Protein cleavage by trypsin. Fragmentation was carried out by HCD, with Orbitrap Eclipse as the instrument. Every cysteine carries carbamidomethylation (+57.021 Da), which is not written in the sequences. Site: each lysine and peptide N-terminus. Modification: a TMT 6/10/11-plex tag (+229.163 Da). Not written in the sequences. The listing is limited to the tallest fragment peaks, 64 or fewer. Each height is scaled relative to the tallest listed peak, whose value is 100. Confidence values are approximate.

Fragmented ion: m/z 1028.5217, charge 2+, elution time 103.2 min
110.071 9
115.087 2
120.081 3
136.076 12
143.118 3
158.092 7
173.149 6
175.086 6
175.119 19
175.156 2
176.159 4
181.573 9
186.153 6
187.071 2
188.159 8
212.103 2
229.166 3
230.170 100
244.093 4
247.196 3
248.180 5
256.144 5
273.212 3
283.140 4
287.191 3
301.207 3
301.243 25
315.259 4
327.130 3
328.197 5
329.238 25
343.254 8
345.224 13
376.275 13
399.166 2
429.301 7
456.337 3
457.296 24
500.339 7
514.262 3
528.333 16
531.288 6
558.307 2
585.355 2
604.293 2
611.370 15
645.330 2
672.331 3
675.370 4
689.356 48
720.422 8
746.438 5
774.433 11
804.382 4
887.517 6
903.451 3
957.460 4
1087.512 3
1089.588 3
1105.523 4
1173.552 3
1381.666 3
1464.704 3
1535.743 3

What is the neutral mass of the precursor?
Using (m/z − 1.00728) × 2, the mass is 2055.029 Da.

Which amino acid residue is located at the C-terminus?
Arginine (R).

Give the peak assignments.
136.08 = immonium Y, 158.09 = y1-NH3, 175.12 = y1, 187.07 = GE internal, 230.17 = tag ion, 244.09 = GEG internal, 301.24 = a1, 328.20 = y3-NH3, 329.24 = b1, 345.22 = y3, 429.30 = a2, 457.30 = b2, 500.34 = a3, 514.26 = y5-NH3, 528.33 = b3, 531.29 = y5, 611.37 = b4-CH4SO, 672.33 = y7-NH3, 675.37 = b4, 689.36 = y7, 774.43 = b5-CH4SO, 804.38 = y8, 887.52 = b6-CH4SO, 903.45 = y9, 1087.51 = y10-H2O, 1089.59 = b7-CH4SO, 1105.52 = y10, 1381.67 = y12, 1464.70 = y13-CH4SO, 1535.74 = y14-CH4SO

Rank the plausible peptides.
VQAM(ox)YIW(ox)VDGTGEGLR, 0.90

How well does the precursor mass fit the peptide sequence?
From the calculated m/z, 1028.5222, an error of -0.5 ppm follows.

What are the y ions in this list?
y1, y3, y5, y7, y8, y9, y10 and y12.

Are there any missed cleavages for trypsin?
It has none.

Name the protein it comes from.
Glutamine synthetase (Glul, P15105), residues 26 to 41.